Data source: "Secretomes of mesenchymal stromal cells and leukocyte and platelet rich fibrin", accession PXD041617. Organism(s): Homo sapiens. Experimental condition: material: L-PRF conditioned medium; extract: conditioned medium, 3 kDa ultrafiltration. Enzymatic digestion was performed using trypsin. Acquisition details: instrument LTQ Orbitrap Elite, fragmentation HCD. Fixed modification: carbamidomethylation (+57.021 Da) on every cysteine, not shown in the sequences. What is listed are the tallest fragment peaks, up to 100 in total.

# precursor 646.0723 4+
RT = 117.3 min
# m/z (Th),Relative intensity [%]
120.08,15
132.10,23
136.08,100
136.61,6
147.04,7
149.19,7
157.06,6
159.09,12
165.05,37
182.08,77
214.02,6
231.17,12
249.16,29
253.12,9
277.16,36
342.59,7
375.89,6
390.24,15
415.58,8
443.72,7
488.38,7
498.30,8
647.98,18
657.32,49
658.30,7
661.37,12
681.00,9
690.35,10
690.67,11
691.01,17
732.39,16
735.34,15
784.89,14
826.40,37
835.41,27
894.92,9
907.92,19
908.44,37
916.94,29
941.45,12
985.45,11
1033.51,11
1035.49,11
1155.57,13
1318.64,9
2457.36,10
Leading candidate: DRLLYAWDNGHQVTYHVIFAY
Posterior probability: 99%
Mods: none | Elemental formula: C122H169N31O32 | Monoisotopic mass: 2580.2550 Da | Error: +2.0 ppm | Matched intensity: 71% | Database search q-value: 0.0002 | From protein: Olfactomedin-like protein 2B (OLFML2B, Q68BL8) | Location: 730-750 | Neutral mass: 2580.260 Da
Peaks accounted for: 182.08 is y1 +Y, 253.12 is y2 +A, 1155.57 is y19^2, 498.30 is b4, 661.37 is b5 +Y, 732.39 is b6 +A, 1033.51 is b8 +WD, 735.34 is b12^2, 784.89 is b13^2 +V, 835.41 is b14^2 +T, 916.94 is b15^2 +Y, 985.45 is b16^2 +H, 657.32 is b16^3, 690.35 is b17^3 +V, 826.40 is b14-H2O^2, 907.92 is b15-H2O^2, 908.44 is b15-NH3^2, 249.16 is internal LY-CO, 277.16 is internal LY, 390.24 is internal LLY, 120.08 is imm. F, 136.08 is imm. Y, 159.09 is imm. W